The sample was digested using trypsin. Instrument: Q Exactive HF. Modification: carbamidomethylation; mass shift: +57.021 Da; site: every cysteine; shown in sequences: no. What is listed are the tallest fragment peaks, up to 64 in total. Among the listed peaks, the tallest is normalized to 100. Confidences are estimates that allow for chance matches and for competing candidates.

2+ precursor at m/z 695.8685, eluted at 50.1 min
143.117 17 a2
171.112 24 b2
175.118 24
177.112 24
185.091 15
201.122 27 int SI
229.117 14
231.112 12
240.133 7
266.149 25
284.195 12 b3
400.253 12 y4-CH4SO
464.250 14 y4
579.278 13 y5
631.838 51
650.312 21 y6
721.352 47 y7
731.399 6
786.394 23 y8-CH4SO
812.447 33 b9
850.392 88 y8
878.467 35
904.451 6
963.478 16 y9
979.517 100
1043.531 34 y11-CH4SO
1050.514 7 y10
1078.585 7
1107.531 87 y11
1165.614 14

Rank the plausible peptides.
GLIGSIEAADAM[Oxidation]VK 0.99

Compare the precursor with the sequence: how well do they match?
Theoretical m/z = 695.8660, thus error = +3.7 ppm.